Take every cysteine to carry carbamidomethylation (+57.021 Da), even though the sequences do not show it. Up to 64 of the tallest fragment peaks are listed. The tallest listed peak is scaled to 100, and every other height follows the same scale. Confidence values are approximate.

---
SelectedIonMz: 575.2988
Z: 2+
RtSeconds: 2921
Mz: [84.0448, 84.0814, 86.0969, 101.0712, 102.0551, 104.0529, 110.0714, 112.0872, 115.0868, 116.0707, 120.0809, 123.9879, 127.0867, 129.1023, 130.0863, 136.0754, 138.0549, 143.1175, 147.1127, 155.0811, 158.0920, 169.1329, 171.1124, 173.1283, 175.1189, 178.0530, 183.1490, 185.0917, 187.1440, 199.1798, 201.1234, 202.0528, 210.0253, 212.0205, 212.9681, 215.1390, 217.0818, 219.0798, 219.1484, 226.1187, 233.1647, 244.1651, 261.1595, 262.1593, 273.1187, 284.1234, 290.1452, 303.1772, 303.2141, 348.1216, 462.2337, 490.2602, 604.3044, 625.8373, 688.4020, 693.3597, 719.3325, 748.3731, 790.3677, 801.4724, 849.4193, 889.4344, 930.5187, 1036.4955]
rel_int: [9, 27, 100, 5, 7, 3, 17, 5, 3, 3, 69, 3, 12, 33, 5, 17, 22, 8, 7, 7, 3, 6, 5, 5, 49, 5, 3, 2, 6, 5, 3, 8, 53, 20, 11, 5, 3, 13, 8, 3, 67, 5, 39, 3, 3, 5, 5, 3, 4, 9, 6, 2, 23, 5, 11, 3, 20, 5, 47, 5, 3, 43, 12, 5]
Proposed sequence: LFVADNSIDR 99%
Molecular formula: C50H80N14O17; Calculated monoisotopic mass: 1148.5826 Da; Backbone bonds with an ion: 8 of 9; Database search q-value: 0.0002; Protein: Enoyl reductase (ER) domain-containing protein (DPMN_012866, A0A9D4S1U4); Protein's organism: Dreissena polymorpha; Observed mass: 1148.583 Da; Order taken from the database: S7-I8
Annotation: L/I immonium (86.0969), R-NH3 immonium (112.0872), F immonium (120.0809), VA-CO internal (143.1175), y1-NH3 (158.0920), VA internal (171.1124), SI-CO internal (173.1283), y1 (175.1189), SI internal (201.1234), a2 (233.1647), b2 (261.1595), y2-NH3 (273.1187), y2 (290.1452), y4 (490.2602), y5 (604.3044), y6 (719.3325), y7 (790.3677), y8 (889.4344), y9 (1036.4955)

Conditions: Organism: Dreissena polymorpha. Digestion enzyme: trypsin. Instrument used: Q Exactive HF.